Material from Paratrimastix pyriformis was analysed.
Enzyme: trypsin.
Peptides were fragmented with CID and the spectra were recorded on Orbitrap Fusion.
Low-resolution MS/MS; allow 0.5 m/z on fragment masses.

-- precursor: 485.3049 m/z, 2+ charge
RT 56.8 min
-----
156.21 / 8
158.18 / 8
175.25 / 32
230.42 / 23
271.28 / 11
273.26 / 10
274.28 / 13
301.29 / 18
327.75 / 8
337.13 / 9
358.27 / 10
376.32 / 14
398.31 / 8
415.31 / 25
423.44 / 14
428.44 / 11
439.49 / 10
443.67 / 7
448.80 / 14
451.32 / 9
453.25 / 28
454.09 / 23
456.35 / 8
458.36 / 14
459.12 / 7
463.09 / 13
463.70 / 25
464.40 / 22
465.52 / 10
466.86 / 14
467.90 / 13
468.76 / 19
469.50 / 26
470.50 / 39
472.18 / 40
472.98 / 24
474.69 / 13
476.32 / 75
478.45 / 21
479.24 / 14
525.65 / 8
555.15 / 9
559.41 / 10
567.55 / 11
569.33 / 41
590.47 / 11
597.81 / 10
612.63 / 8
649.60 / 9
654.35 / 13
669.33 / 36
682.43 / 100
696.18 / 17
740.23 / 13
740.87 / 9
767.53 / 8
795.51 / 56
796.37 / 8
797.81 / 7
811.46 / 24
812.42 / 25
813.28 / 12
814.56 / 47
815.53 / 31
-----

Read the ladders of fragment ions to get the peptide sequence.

The 2+ precursor ion, m/z 485.3049, has neutral mass 968.595 Da.

y series, C-terminal end first, starting from the mass of water plus a proton (19.018):
y1 175.25: +156.23 = R
y ion 458.36: +283.11 = perhaps P + W (order unknown)
y ion 669.33: +210.97 = perhaps N + P (order unknown)
Intact peptide (MH+) less the final y ion: 300.27 = A with the terminal +229.16

b series, N-terminal end first, starting from the mass of a proton (1.007):
b1 301.29: +300.28 = A with the terminal +229.16
b2 358.27: +56.98 = G
b3 415.31: +57.04 = G
b5 569.33: +154.02 = perhaps G + P (order unknown)
b6 682.43: +113.10 = L/I
b7 795.51: +113.08 = L/I
The gap from the last b ion to the whole peptide (MH+, less water) is 156.08, which corresponds to R

From b 415.31, y 458.36 and the neutral mass: 96.94 = P
From b 569.33, y 458.36 and the neutral mass: 57.08 = G

Result: [TMT6plex]-AGGPGIIR, 968.597 Da (calculated). Caveat: nothing in these steps tells L from I.

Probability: 0.99
Peaks accounted for:
- 682.43: b6
- 476.32: parent-H2O 2+
- 795.51: b7
- 569.33: b5
- 669.33: y7
- 175.25: y1
- 415.31: b3
- 301.29: b1
- 458.36: y4
- 273.26: a1
- 358.27: b2
- 796.37: b7 M+1
- 158.18: y1-NH3